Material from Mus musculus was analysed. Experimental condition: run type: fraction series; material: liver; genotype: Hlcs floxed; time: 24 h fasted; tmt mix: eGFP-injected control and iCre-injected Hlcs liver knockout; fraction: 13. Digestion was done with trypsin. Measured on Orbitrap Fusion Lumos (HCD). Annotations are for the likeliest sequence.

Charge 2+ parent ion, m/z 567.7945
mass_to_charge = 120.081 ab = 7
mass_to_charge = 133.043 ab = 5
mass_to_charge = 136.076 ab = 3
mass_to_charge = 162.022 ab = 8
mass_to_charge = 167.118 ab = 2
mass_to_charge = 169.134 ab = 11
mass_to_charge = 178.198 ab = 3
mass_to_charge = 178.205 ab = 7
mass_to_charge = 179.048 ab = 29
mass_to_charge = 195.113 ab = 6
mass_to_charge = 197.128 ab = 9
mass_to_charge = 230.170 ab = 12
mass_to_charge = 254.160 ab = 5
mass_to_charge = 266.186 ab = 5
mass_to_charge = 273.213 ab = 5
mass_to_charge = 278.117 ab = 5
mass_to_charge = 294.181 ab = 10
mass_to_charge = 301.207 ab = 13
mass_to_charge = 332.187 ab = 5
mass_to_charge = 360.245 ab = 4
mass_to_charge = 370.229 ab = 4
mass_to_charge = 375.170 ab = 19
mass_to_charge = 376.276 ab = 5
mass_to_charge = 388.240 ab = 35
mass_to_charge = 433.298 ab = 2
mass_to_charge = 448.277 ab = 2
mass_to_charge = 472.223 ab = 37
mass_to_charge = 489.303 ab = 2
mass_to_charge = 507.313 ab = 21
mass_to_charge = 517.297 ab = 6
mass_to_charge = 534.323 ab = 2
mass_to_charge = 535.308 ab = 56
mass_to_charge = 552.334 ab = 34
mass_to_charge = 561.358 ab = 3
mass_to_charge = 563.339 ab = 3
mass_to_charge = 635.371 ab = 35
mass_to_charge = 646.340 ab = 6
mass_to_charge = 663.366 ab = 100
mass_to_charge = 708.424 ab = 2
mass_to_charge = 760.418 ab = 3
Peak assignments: 120.081: F immonium, 133.043: C(cam) immonium, 167.118: PP-CO internal, 169.134: PV-CO internal, 179.048: y1, 195.113: PP internal, 197.128: PV internal, 230.170: intact tag, 273.213: a1, 278.117: y2, 294.181: PPV internal, 301.207: b1, 360.245: a2, 370.229: b2-H2O, 375.170: y3, 388.240: b2, 472.223: y4, 507.313: a3, 517.297: b3-H2O, 535.308: b3, 635.371: a4, 646.340: b4-NH3, 663.366: b4, 760.418: b5
Proposed peptide: (tmt)-ASFQPPVC(cam)
ID confidence: 0.99
Competing matches: none in contention
Modifications: a TMT 6/10/11-plex tag on the N-terminus and carbamidomethylation on C8
Formula: C48[13C]4H80N11[15N]O14S
Precursor mass error: +0.2 ppm
Protein: 3-hydroxyanthranilate 3,4-dioxygenase (Haao, Q78JT3)
Position in protein: 16-23
Neutral mass: 1133.574 Da
Cleavage: one end was not made by the enzyme
Order taken from the database: none